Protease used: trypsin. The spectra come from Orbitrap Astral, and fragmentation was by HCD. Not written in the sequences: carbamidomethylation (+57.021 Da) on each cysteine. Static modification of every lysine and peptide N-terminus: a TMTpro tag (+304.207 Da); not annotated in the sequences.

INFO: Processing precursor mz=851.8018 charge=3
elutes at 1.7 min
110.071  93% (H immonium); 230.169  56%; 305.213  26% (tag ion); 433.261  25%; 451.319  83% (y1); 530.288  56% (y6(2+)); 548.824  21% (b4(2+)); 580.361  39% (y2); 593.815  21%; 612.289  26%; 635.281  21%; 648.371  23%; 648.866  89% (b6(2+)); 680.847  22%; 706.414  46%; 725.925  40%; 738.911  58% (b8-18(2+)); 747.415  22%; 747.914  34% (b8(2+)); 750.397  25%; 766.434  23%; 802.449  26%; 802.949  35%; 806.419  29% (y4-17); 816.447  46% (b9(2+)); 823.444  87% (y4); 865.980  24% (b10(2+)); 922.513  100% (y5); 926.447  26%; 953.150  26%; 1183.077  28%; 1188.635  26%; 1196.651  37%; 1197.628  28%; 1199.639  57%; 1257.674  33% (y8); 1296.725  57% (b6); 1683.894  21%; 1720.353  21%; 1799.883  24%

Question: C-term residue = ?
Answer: K, lysine.

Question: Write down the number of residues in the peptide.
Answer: The peptide is 14 residues long.

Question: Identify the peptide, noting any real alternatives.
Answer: {"EKTEAEPTHVNEEK": 0.99}

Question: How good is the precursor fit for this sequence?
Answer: The error is -2.7 ppm, given a calculated m/z of 851.8041.

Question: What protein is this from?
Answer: A-kinase anchor protein 12 (AKAP12, Q02952), residues 1344 to 1357.